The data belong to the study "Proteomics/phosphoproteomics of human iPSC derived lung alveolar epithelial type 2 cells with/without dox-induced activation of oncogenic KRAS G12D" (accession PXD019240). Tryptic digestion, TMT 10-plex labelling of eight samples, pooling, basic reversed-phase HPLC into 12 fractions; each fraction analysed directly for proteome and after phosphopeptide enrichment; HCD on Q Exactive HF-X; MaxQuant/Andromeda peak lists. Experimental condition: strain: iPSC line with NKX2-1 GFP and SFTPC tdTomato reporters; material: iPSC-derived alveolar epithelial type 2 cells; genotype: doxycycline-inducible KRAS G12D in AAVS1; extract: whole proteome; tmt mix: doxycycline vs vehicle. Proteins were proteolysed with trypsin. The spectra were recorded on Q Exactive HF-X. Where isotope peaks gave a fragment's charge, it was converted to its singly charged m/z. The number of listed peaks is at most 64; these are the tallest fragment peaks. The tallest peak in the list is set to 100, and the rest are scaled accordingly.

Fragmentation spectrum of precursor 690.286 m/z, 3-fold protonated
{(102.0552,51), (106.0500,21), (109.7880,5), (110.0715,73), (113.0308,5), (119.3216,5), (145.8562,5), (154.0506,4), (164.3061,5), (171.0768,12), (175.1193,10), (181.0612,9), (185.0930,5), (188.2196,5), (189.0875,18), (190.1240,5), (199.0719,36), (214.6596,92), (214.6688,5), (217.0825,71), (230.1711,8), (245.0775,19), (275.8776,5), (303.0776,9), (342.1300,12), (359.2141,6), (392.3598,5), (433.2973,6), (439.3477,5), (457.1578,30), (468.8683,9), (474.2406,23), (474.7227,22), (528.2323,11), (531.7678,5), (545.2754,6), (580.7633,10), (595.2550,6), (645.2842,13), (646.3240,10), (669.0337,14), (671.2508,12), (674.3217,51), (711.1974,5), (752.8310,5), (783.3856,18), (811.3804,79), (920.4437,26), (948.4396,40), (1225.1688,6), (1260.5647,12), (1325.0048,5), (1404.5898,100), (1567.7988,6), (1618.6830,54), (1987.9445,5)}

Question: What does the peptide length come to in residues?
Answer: Its length is 16 residues.

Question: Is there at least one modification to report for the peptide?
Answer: Yes. Modification(s): a TMT 6/10/11-plex tag on the N-terminus.

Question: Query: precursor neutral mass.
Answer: That works out to 2067.836 Da: (m/z − 1.00728) × 3.

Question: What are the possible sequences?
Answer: (tmt)-EDAEHHPDEDVDESES
Posterior probability: 0.99

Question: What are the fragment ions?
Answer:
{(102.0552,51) [Imm-E], (106.0500,21) [y1], (109.7880,5) [?], (110.0715,73) [Imm-H], (113.0308,5) [?], (119.3216,5) [?], (145.8562,5) [?], (154.0506,4) [?], (164.3061,5) [?], (171.0768,12) [?], (175.1193,10) [?], (181.0612,9) [?], (185.0930,5) [?], (188.2196,5) [?], (189.0875,18) [?], (190.1240,5) [?], (199.0719,36) [?], (214.6596,92) [?], (214.6688,5) [?], (217.0825,71) [y2-H2O], (230.1711,8) [tag ion], (245.0775,19) [internal DE], (275.8776,5) [?], (303.0776,9) [?], (342.1300,12) [internal PDE], (359.2141,6) [b1], (392.3598,5) [?], (433.2973,6) [?], (439.3477,5) [?], (457.1578,30) [internal PDED], (468.8683,9) [?], (474.2406,23) [b2], (474.7227,22) [b6++], (528.2323,11) [?], (531.7678,5) [?], (545.2754,6) [b3], (580.7633,10) [b8++], (595.2550,6) [?], (645.2842,13) [b9++], (646.3240,10) [a4], (669.0337,14) [?], (671.2508,12) [internal PDEDVD], (674.3217,51) [b4], (711.1974,5) [?], (752.8310,5) [?], (783.3856,18) [a5], (811.3804,79) [b5], (920.4437,26) [a6], (948.4396,40) [b6], (1225.1688,6) [?], (1260.5647,12) [?], (1325.0048,5) [?], (1404.5898,100) [b10], (1567.7988,6) [?], (1618.6830,54) [b12], (1987.9445,5) [?]}